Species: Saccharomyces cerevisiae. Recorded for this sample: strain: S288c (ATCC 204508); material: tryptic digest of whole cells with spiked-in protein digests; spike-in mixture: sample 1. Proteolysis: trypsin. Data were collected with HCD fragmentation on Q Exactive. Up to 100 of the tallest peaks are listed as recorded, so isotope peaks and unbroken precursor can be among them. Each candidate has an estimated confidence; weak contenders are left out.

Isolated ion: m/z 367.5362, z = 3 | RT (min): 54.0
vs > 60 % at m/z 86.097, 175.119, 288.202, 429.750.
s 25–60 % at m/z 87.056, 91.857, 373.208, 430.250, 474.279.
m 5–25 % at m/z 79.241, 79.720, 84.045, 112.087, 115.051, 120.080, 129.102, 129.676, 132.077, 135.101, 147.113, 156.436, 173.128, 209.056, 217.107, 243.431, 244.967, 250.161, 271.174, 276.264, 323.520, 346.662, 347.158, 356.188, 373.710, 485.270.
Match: NQLRDWIR
Estimated confidence: 99%
Chemical formula: C48H77N17O13
Theoretical neutral mass: 1099.5887 Da
Precursor mass error: -1.7 ppm
Measured neutral mass: 1099.587 Da
Order not shown by the fragments: N1-Q2, R4-D5
Peak assignments: 86.097 -> Imm-L/I; 288.202 -> y2; 175.119 -> y1; 429.750 -> y6++; 373.208 -> y5++; 87.056 -> a1; 430.250 -> y6++ isotope; 474.279 -> y3; 373.710 -> y5++ isotope; 356.188 -> b3; 485.270 -> y7-NH3++; 112.087 -> Imm-R-NH3; 271.174 -> y2-NH3; 84.045 -> Imm-Q-NH3